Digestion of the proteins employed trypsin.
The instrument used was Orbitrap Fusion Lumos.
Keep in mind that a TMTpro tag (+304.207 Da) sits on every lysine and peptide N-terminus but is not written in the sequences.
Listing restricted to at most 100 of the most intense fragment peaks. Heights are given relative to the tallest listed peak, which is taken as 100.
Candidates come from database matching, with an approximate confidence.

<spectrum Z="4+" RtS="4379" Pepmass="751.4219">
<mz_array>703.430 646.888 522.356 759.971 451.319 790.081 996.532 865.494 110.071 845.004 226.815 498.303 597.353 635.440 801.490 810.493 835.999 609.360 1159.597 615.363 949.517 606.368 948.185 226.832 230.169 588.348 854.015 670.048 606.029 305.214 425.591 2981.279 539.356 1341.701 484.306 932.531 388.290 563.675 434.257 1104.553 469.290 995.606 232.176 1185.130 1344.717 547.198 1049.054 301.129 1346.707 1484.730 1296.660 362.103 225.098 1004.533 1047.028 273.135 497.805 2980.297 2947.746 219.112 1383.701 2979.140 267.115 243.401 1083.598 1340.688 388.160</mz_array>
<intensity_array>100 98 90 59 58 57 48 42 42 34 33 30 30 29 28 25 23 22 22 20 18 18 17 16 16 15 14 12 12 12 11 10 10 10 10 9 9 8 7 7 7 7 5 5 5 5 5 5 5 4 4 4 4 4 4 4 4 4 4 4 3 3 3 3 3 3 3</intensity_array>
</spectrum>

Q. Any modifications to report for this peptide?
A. The answer is no.

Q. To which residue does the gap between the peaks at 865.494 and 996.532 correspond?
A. Difference 131.038, in line with methionine (M) (residue mass 131.040).

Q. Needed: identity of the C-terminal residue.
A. K (lysine).

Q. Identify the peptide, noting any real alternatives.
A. EKEPTVILTSHYMDDIAK [99%]

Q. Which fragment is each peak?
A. Imm-H = 110.071, int. SH = 225.098, int. HY-CO = 273.135, int. HY = 301.129, cleaved tag = 305.214, int. MDD = 362.103, int. SHY = 388.160, b1 = 434.257, y1 = 451.319, b3++ = 498.303, y2 = 522.356, int. HYMD = 547.198, b5-H2O++ = 588.348, b5++ = 597.353, b11+++ = 615.363, y3 = 635.440, b6++ = 646.888, b7++ = 703.430, b8++ = 759.971, b15+++ = 790.081, b9-H2O++ = 801.490, b9++ = 810.493, b10-H2O++ = 845.004, b10++ = 854.015, y5 = 865.494, b3 = 995.606, y6 = 996.532, y15++ = 1004.533, y7 = 1159.597, y8 = 1296.660, y10 = 1484.730

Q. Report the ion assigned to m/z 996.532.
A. The ion y6 accounts for m/z 996.532: the last 6 residues (MDDIAK), charge 1+.

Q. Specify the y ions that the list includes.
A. y1, y2, y3, y5, y6, y7, y8, y10 and y15.